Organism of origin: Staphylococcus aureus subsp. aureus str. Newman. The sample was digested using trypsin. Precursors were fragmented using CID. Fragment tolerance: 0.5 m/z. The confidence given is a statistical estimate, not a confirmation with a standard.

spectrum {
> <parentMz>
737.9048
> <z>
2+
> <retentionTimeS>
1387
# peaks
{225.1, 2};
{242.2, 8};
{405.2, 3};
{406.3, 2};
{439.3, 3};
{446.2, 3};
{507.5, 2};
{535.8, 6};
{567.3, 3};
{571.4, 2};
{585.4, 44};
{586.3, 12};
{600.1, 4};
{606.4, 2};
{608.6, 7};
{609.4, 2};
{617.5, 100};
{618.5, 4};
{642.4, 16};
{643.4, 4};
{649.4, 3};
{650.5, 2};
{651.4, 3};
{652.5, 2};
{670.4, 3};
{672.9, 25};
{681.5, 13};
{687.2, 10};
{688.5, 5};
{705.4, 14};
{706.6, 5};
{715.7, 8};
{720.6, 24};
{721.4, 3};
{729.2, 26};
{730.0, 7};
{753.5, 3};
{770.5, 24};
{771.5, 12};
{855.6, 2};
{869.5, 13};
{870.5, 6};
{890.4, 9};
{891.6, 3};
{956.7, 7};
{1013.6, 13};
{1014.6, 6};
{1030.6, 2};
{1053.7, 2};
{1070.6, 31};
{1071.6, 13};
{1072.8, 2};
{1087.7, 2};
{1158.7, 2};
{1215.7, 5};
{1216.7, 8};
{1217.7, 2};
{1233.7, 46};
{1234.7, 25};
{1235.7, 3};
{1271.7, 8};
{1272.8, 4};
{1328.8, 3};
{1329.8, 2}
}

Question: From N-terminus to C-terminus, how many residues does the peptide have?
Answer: Residues: 13.

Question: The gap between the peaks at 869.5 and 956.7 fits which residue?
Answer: For a gap of 87.2, the match is serine (S), with residue mass 87.0.

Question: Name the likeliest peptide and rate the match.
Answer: IQYGGSVK[Carbamidomethyl]PNNIK (prob. 90%)

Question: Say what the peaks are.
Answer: 225.1: b_2-NH3, 405.2: b_3, 507.5: y_9 2+, 535.8: y_10 2+, 567.3: y_5-H2O, 585.4: y_5, 586.3: y_5 M+1, 606.4: b_6, 617.5: y_11 2+, 681.5: y_12 2+, 688.5: b_7-NH3, 705.4: b_7, 729.2: p-H2O 2+, 753.5: y_6-NH3, 770.5: y_6, 771.5: y_6 M+1, 869.5: y_7, 870.5: y_7 M+1, 890.4: b_8, 891.6: b_8 M+1, 956.7: y_8, 1013.6: y_9, 1014.6: y_9 M+1, 1070.6: y_10, 1071.6: y_10 M+1, 1216.7: y_11-NH3, 1217.7: y_11-NH3 M+1, 1233.7: y_11, 1234.7: y_11 M+1, 1328.8: b_12, 1329.8: b_12 M+1

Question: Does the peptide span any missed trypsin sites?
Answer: No, none.